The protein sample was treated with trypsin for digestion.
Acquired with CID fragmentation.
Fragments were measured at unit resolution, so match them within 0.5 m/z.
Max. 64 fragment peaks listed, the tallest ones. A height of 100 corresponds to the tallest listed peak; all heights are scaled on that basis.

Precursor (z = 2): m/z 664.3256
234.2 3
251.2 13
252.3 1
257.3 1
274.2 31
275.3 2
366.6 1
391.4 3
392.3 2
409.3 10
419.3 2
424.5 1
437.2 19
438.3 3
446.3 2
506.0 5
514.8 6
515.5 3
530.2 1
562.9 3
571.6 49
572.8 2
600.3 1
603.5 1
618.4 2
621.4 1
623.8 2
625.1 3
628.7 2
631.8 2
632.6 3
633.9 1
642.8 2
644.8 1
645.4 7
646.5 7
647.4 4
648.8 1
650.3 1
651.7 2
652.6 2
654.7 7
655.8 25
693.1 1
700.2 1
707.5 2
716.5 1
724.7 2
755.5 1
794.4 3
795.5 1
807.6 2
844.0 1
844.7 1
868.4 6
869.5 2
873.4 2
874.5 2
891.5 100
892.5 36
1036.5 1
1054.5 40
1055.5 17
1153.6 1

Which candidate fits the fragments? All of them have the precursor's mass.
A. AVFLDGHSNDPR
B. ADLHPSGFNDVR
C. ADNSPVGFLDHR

Chosen: B (ADLHPSGFNDVR).

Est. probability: 0.99
Peaks accounted for: 274.2 y2+ +VR, 707.5 y6+, 794.4 y7+ +S, 891.5 y8+ +P, 514.8 y9++ +H, 571.6 y10++ +L, 437.2 b4+, 1054.5 b10+, 874.5 y8-NH3+, 419.3 b4-H2O+, 409.3 a4+, 438.3 b4+ isotope, 795.5 y7+ isotope, 892.5 y8+ isotope, 1055.5 b10+ isotope